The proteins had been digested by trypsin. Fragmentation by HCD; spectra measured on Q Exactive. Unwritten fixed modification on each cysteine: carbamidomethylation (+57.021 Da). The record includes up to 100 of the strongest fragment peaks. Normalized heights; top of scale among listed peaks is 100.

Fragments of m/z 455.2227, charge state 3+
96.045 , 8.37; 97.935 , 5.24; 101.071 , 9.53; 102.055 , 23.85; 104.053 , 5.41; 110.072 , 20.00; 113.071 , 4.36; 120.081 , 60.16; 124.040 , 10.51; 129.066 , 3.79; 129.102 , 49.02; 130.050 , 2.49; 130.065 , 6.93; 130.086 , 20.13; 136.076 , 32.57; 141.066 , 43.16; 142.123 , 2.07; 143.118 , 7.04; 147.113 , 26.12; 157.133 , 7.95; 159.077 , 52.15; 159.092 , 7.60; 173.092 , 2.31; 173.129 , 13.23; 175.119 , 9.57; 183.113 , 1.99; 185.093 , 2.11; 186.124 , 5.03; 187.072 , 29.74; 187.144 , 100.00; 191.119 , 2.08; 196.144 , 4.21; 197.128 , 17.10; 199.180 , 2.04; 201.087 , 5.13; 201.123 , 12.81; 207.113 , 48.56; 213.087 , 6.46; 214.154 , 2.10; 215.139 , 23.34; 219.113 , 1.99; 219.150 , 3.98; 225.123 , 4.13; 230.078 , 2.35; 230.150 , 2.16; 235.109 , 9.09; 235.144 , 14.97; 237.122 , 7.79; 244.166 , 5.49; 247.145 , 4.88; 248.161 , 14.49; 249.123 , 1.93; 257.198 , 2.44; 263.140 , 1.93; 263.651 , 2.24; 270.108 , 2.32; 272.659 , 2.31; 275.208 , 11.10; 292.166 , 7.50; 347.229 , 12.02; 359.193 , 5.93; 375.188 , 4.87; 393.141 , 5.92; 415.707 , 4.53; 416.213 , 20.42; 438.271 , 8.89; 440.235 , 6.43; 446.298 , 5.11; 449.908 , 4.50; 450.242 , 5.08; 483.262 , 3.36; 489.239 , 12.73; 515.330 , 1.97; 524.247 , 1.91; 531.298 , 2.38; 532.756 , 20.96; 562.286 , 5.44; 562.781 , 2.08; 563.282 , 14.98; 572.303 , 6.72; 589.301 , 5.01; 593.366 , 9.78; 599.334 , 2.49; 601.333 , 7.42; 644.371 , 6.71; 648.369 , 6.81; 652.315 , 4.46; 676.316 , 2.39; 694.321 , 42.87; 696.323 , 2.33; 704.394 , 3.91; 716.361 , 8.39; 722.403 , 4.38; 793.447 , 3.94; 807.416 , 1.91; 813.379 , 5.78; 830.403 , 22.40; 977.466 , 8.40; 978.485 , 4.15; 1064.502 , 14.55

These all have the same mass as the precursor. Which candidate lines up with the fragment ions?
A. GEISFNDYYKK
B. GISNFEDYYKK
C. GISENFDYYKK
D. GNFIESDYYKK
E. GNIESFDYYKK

Selected: A, GEISFNDYYKK. The b and y ion matches total 13 for A, 5 for B, 7 for C, 5 for D and 5 for E.

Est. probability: 99%
Assigned peaks:
147.113 y1
275.208 y2
438.271 y3
601.333 y4
716.361 y5
830.403 y6
415.707 y6++
977.466 y7
489.239 y7++
1064.502 y8
532.756 y8++
589.301 y9++
187.072 b2
129.102 y1-H2O
130.086 y1-NH3
257.198 y2-H2O
813.379 y6-NH3
524.247 y8-NH3++
159.077 a2
393.141 NDY internal
102.055 immonium E
120.081 immonium F
136.076 immonium Y